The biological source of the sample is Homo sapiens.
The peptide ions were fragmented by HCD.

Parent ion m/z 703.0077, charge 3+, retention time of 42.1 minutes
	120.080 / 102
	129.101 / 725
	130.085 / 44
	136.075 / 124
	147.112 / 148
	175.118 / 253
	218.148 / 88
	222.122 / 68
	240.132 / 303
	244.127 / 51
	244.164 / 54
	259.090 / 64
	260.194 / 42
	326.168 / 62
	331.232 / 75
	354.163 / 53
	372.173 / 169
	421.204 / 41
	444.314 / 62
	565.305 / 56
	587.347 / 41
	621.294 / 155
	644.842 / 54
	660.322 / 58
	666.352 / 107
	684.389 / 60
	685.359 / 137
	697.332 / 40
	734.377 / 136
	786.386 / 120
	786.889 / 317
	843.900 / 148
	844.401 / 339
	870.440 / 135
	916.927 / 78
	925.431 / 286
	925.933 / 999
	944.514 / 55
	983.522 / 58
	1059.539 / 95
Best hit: EKYDSDRTELGFTNYIR, 99%
Chemical formula: C92H139N25O32
Error: -0.2 ppm
Matched intensity: 33%
Backbone bonds with an ion: 9 of 16
Organism: Homo sapiens
Order taken from the database: E1-K2, S5-D6, R7-E9, G11-F12, N14-I16
Peak identities: [(120.080, "Imm-F"), (136.075, "Imm-Y"), (175.118, "y1"), (240.132, "b2-H2O"), (421.204, "b3"), (565.305, "y4"), (666.352, "y5"), (685.359, "y11²⁺"), (697.332, "parent-NH3³⁺"), (786.386, "y13²⁺"), (843.900, "y14²⁺"), (870.440, "y7"), (916.927, "y15-NH3²⁺"), (925.431, "y15²⁺"), (983.522, "y8")]